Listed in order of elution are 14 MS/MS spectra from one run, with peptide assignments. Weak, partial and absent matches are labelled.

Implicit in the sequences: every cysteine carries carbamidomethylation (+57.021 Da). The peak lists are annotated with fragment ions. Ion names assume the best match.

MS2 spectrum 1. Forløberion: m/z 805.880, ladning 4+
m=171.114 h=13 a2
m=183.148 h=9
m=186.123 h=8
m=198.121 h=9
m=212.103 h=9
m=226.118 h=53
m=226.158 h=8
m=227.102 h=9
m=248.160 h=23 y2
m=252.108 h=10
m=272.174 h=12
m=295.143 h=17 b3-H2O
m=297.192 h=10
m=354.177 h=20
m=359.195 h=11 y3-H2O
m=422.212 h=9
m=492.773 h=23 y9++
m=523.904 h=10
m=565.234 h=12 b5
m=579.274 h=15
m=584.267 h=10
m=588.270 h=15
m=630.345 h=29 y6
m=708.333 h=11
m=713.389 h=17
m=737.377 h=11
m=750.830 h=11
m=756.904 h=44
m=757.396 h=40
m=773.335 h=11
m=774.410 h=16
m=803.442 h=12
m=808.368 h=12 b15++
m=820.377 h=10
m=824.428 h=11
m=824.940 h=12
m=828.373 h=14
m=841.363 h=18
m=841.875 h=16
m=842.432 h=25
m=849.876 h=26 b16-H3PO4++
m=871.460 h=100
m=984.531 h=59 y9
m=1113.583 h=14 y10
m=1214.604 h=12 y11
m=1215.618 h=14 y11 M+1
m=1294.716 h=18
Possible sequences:
- TPNHDGGKHTEPNETT[+79.9663]PLTEPEKGPVETK: low
- TPNHDGGKHT[+79.9663]EPNETTPLTEPEKGPVETK: very low
- T[+79.9663]PNHDGGKHTEPNETTPLTEPEKGPVETK: very low
- TPNHDGGKHTEPNET[+79.9663]TPLTEPEKGPVETK: very low
These differ only in where the modification sits.

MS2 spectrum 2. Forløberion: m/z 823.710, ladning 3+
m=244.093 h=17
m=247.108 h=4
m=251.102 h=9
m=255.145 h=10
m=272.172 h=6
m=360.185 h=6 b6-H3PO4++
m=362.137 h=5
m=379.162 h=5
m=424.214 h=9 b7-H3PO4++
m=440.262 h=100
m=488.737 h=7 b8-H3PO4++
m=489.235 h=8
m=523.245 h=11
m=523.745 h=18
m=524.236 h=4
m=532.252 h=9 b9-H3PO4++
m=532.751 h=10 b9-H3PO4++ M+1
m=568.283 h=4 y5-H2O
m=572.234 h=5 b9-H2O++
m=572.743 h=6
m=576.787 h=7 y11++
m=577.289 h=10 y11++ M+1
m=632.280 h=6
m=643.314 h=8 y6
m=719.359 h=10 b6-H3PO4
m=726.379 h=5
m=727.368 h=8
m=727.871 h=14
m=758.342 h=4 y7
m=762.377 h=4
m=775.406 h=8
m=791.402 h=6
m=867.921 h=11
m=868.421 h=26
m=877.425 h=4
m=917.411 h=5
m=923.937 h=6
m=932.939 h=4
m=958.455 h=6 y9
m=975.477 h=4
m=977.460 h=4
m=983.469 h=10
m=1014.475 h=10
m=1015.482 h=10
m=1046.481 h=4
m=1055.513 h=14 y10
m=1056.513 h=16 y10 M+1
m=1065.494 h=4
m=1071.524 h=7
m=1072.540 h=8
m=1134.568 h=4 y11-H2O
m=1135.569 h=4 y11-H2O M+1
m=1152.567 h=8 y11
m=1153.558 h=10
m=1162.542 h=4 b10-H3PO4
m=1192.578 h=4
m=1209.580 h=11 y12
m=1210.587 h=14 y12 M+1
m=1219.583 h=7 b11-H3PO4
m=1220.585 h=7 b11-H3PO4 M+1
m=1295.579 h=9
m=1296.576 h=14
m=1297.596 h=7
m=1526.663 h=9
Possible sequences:
- RQLS[+79.9663]HDQESVGPPSLDGQHSSK: high
Calculated monoisotopic mass: 2468.1081 Da
Explained intensity: 30%
Order not shown by the fragments: R1-V10, S14-L15, G17-K22

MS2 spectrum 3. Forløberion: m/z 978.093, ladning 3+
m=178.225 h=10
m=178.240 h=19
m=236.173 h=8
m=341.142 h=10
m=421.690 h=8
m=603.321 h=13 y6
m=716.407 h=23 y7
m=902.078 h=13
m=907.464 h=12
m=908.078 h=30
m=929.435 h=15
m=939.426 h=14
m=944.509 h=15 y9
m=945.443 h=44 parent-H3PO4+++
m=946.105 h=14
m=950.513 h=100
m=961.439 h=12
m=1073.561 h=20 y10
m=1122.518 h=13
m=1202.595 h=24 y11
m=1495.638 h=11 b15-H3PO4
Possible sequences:
- LPENGGNRAEDS[+79.9663]SEGHEEEVLGGRGEK: very low
- LPENGGNRAEDSS[+79.9663]EGHEEEVLGGRGEK: very low
These differ only in where the modification sits.

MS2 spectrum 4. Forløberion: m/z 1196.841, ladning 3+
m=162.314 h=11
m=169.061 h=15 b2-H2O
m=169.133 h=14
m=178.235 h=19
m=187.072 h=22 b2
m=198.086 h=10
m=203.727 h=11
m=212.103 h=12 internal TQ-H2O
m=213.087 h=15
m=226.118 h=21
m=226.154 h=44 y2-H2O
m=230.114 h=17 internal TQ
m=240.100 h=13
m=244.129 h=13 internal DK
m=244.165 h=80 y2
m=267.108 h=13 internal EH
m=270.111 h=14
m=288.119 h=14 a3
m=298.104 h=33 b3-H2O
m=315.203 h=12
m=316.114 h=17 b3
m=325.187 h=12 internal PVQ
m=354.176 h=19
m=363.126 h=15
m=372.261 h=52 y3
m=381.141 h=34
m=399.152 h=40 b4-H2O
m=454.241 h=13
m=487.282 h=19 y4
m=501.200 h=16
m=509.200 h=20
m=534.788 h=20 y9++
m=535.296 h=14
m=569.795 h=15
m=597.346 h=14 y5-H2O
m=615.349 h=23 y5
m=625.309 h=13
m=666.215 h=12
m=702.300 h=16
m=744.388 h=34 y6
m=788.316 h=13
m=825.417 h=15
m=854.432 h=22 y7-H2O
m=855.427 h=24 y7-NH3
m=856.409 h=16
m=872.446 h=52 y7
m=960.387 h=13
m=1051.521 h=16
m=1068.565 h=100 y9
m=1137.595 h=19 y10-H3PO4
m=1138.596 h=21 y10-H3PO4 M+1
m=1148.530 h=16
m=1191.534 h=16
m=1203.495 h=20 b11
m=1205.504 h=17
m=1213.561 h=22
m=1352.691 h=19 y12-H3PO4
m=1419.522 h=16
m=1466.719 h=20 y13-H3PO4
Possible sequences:
- EGETQSGTFEHESQSDFQNSQS[+79.9663]PVQEQDKPK: high
Calculated monoisotopic mass: 3587.4962 Da
Explained intensity: 62%
Order not shown by the fragments: E1-G2, T4-H11, E12-S22, P23-V24, P30-K31

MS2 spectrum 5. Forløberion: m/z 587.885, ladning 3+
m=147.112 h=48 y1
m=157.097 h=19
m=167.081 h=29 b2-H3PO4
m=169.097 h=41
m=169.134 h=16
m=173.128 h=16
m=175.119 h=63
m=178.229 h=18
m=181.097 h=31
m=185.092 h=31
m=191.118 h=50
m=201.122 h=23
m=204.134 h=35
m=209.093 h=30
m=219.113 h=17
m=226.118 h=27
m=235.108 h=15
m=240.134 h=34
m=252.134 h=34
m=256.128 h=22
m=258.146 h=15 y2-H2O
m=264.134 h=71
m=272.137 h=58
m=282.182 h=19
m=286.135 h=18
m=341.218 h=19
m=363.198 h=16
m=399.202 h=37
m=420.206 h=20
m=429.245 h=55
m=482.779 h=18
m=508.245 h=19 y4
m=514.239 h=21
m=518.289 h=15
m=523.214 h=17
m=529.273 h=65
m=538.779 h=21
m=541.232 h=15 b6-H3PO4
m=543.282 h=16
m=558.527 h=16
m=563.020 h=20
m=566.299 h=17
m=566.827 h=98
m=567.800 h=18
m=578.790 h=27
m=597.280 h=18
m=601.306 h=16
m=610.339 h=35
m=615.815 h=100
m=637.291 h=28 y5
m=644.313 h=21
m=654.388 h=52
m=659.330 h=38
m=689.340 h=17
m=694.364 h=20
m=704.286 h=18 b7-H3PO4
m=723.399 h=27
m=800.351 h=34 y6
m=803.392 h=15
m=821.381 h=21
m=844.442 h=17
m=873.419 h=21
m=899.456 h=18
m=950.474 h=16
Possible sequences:
- S[+79.9663]PDTSAYCYETMEK: low
- SPDTSAY[+79.9663]CYETMEK: very low
- SPDTS[+79.9663]AYCYETMEK: very low
- SPDT[+79.9663]SAYCYETMEK: very low
These differ only in where the modification sits.

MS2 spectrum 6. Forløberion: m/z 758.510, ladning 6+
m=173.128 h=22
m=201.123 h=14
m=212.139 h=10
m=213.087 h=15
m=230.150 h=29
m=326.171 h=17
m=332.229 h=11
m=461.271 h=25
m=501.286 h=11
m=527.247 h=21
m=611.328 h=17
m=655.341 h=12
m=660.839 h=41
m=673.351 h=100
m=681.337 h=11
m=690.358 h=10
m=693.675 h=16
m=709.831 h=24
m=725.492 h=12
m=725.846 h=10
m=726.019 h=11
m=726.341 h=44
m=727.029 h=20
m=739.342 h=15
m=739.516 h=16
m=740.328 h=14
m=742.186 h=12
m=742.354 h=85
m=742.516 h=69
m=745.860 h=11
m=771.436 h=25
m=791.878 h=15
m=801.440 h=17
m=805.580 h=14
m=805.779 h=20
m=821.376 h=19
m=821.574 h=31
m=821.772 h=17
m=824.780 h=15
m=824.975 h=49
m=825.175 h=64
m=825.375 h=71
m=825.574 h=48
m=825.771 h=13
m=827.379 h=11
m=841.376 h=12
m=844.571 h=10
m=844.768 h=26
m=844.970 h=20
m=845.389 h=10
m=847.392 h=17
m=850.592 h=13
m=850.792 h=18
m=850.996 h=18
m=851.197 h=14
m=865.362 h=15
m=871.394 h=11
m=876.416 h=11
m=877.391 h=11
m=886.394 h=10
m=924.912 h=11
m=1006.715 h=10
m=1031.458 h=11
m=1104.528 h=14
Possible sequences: no peptide assigned

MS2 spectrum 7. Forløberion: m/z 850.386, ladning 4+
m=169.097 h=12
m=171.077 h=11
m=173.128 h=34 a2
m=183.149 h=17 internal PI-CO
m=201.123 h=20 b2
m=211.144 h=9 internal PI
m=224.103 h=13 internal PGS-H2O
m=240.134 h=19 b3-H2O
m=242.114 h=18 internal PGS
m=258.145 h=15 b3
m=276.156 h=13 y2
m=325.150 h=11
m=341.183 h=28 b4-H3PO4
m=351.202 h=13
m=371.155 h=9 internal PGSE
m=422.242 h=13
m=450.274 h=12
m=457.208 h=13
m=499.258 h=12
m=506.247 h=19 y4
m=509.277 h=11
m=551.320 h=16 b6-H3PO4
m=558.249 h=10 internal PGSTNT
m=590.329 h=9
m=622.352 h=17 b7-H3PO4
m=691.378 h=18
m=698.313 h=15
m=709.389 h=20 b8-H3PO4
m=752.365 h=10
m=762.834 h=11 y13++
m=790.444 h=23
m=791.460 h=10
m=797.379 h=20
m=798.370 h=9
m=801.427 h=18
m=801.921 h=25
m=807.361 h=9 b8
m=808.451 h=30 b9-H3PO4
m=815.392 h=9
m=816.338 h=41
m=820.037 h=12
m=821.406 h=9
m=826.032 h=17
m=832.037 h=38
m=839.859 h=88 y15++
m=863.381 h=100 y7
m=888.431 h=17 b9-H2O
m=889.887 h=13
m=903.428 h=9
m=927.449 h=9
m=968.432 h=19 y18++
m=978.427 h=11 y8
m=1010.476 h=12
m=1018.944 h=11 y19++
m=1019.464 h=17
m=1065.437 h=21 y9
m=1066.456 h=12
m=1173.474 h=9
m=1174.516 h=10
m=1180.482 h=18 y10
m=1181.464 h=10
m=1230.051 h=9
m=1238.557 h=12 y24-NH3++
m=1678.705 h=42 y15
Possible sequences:
- TVGT[+79.9663]PIASVPGSTNTGTVPGSEKDSDPMETEEK: moderate
- T[+79.9663]VGTPIASVPGSTNTGTVPGSEKDSDPMETEEK: very low
These differ only in where the modification sits.

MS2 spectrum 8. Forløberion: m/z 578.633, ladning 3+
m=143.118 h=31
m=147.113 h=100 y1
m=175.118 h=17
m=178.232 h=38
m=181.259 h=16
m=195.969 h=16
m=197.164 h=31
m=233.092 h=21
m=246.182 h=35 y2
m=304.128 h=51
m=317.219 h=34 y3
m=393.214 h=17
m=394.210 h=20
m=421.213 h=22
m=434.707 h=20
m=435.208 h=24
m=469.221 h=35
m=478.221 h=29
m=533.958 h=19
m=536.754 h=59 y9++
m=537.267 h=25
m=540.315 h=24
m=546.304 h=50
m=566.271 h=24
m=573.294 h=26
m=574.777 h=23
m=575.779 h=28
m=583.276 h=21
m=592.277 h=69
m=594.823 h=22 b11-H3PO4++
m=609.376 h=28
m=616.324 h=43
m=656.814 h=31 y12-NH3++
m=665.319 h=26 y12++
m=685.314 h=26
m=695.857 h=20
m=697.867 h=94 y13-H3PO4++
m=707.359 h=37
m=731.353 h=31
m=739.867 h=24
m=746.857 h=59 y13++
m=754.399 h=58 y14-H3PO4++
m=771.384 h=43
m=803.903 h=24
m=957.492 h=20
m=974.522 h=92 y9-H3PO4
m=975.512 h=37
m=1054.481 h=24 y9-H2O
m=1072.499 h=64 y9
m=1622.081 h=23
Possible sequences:
- KLYSAVPGRS[+79.9663]FMAVK: very high
Calculated monoisotopic mass: 1732.8736 Da
Explained intensity: 40%
Order not shown by the fragments: K1-L2, S4-V6, P7-M12

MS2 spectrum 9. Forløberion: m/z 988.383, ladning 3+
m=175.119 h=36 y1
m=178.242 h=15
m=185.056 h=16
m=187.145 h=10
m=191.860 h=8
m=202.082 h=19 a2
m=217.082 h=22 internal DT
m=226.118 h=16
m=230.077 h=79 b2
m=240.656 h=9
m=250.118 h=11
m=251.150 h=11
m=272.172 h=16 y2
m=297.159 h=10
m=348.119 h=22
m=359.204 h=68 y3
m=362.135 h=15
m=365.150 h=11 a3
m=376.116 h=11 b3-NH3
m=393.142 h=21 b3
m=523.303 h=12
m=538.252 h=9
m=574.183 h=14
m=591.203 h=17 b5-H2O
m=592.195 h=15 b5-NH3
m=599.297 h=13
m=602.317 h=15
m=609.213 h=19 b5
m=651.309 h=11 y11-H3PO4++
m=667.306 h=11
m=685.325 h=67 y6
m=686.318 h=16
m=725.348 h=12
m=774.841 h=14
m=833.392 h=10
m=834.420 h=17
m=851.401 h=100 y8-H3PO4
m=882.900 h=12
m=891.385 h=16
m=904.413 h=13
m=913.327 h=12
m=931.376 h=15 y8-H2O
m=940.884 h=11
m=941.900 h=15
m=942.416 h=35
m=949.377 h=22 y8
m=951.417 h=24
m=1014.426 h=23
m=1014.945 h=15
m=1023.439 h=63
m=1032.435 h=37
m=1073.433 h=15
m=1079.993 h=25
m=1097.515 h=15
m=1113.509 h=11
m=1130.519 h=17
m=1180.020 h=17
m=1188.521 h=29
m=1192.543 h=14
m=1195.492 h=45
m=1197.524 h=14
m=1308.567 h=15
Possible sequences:
- DNYDTIYTGCDMDRLT[+79.9663]PS[+79.9663]PNDSPR: moderate
- DNYDTIY[+79.9663]TGCDMDRLTPS[+79.9663]PNDSPR: very low
These differ only in where the modification sits.

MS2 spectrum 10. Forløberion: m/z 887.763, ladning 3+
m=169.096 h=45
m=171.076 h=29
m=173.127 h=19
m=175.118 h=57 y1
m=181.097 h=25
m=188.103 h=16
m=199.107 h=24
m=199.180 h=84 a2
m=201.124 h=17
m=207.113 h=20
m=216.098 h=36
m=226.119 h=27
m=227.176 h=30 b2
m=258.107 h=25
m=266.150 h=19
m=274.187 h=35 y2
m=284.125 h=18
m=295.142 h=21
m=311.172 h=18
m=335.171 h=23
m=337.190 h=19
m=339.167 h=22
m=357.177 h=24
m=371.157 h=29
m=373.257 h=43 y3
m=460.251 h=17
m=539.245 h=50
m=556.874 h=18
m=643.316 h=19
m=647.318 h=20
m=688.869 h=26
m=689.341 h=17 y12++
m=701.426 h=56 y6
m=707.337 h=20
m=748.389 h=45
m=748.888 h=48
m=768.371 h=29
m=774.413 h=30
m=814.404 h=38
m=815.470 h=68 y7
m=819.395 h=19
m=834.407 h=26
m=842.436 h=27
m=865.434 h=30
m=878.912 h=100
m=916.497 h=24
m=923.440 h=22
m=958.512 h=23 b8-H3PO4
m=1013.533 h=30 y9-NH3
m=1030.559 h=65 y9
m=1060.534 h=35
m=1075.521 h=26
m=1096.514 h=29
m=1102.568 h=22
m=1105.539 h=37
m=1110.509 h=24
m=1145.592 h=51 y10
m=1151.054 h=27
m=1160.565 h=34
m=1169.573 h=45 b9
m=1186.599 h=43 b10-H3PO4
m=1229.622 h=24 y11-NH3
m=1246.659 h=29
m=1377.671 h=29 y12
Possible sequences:
- LLQS[+79.9663]QYRSLDMTDNTNSQLVVR: low
- LLQSQYRS[+79.9663]LDMTDNTNSQLVVR: low
- LLQSQY[+79.9663]RSLDMTDNTNSQLVVR: very low
These differ only in where the modification sits.

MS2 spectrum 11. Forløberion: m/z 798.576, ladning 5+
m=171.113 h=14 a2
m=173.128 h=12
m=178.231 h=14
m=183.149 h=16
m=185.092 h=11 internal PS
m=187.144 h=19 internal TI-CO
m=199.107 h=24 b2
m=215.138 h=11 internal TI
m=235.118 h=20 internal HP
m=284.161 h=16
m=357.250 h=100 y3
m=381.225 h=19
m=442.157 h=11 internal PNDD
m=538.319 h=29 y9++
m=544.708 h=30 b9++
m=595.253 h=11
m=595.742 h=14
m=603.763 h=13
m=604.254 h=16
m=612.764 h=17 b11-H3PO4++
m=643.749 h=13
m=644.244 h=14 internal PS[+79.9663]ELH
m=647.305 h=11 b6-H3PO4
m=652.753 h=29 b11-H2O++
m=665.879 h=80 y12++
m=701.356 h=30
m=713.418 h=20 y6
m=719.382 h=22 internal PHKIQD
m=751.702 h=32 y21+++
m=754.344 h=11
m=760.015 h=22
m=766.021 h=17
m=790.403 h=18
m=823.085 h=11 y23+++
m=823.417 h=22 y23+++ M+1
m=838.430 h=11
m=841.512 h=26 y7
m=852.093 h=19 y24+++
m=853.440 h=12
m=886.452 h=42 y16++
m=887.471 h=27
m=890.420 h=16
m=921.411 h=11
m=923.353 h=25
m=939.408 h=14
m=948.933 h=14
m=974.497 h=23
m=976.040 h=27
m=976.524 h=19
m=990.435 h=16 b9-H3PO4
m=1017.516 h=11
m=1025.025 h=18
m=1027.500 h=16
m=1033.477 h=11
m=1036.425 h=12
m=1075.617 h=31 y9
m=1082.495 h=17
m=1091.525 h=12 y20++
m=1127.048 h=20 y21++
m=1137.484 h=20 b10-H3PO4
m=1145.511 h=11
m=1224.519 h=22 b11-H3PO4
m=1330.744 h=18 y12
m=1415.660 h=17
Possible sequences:
- TPS[+79.9663]ELHNDNFSLSTIAEGSHPNDDPSAPHKIQDPLK: low
- T[+79.9663]PSELHNDNFSLSTIAEGSHPNDDPSAPHKIQDPLK: very low
These differ only in where the modification sits.

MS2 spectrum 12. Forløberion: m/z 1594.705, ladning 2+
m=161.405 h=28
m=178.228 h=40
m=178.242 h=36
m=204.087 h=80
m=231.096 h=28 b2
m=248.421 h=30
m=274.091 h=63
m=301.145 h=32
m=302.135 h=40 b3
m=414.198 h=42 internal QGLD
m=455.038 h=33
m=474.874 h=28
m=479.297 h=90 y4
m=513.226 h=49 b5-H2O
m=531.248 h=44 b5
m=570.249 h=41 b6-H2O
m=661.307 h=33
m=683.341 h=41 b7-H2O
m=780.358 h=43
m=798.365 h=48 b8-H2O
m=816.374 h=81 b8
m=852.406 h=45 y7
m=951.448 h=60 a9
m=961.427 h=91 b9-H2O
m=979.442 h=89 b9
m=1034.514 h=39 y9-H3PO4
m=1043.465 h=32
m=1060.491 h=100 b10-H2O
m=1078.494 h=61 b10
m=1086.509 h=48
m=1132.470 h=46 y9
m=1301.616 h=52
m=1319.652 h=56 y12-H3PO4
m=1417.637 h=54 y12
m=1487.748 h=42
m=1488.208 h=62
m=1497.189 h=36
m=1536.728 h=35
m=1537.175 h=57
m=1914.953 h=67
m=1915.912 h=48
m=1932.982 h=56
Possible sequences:
- TEATQGLDYVPSAGTIS[+79.9663]PTSS[+79.9663]LEEDKGFK: low
- TEATQGLDYVPSAGTIS[+79.9663]PTS[+79.9663]SLEEDKGFK: very low
- TEATQGLDYVPSAGTIS[+79.9663]PT[+79.9663]SSLEEDKGFK: very low
These differ only in where the modification sits.

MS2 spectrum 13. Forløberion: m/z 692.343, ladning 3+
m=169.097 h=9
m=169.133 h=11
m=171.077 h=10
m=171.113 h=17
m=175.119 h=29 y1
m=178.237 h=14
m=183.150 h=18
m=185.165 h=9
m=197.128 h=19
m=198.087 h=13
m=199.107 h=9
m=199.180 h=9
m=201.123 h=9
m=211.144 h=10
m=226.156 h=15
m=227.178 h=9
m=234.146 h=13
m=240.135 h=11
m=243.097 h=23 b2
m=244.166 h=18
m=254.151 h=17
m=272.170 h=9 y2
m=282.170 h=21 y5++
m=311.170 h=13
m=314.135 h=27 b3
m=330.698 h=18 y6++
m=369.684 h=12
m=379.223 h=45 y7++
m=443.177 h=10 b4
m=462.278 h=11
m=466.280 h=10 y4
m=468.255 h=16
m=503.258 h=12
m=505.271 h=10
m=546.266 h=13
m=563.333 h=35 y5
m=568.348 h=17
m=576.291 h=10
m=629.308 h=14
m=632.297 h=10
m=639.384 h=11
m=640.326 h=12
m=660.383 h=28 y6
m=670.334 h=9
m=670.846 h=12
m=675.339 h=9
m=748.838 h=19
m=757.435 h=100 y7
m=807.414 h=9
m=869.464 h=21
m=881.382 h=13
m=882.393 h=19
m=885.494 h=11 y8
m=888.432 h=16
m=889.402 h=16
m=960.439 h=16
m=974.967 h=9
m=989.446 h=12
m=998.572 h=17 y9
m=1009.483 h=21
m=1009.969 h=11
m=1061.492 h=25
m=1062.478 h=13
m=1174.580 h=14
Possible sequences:
- [+42.0106]-AEAEGSS[+79.9663]PLLLQPPPPPPR: moderate
- [+42.0106]-AEAEGS[+79.9663]SPLLLQPPPPPPR: very low
These differ only in where the modification sits.

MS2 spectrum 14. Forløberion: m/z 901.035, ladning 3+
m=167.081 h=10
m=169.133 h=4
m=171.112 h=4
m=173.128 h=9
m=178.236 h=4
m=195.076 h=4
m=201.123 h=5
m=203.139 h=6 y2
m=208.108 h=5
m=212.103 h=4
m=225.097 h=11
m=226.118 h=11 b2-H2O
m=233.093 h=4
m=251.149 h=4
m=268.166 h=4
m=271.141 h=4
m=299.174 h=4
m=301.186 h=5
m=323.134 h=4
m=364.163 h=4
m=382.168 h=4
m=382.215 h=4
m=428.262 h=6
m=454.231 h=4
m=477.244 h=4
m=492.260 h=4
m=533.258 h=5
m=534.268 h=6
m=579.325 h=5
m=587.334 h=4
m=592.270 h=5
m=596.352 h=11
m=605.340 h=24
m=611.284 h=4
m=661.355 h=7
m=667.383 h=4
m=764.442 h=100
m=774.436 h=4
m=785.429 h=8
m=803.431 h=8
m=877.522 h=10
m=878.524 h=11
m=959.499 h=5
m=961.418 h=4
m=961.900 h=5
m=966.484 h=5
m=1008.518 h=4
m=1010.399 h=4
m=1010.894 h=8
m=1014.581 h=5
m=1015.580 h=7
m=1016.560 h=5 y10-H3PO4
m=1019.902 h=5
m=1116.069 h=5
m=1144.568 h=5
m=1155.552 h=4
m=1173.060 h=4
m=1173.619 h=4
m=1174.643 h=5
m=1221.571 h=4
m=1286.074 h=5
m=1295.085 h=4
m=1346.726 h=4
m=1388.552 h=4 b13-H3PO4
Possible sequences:
- DKEETEGNESS[+79.9663]EATS[+79.9663]PVNAIYSLA: very low
- DKEETEGNES[+79.9663]SEATS[+79.9663]PVNAIYSLA: very low
- DKEETEGNESSEATS[+79.9663]PVNAIYS[+79.9663]LA: very low
These differ only in where the modification sits.

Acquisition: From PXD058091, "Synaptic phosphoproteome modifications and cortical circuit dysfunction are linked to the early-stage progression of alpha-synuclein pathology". Organism: Mus musculus. Conditions of this sample: strain: C57; material: sensorimotor cortex homogenate; treatment: alpha-synuclein preformed fibrils; time: 3 months post-injection; extract: phosphopeptide enrichment (PolyMAC). Digestion enzyme: trypsin. Mass spectrometer Orbitrap Fusion Lumos, fragmentation HCD.